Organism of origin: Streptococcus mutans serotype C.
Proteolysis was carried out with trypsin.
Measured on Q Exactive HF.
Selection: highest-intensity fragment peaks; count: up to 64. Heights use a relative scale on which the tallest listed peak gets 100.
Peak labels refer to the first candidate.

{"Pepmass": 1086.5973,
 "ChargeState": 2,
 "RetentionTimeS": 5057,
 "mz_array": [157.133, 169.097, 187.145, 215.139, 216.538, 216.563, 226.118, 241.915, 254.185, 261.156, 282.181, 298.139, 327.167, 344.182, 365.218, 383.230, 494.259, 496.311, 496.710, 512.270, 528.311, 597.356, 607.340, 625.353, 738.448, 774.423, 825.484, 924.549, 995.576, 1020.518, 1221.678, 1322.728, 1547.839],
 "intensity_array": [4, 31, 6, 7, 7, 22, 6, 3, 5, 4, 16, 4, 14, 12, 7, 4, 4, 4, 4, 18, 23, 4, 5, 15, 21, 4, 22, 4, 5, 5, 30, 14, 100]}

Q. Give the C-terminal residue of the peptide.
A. Lysine, K.

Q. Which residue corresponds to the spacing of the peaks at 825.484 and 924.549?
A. The peaks are 99.065 apart, matching valine (V) with residue mass 99.068.

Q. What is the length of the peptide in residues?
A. The peptide is 21 residues long.

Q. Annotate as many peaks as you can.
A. y2 = 261.156, y5 = 528.311, y7 = 738.448, y8 = 825.484, y9 = 924.549, y10 = 995.576, y12 = 1221.678, y13 = 1322.728, y15 = 1547.839, y15++ = 774.423, b2 = 215.139, b3 = 344.182, b5 = 512.270, b6 = 625.353, b5-H2O = 494.259, b6-H2O = 607.340, a2 = 187.145, a6 = 597.356, int PA = 169.097, int PQ = 226.118, int PAI = 282.181, int EPA = 298.139, int PQT = 327.167

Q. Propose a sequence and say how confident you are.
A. TLEPAIPQTPEAVSPLPVANK [very high]

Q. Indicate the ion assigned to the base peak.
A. Assignment for m/z 1547.839: y15, i.e. the last 15 residues (PQTPEAVSPLPVANK), charge 1+.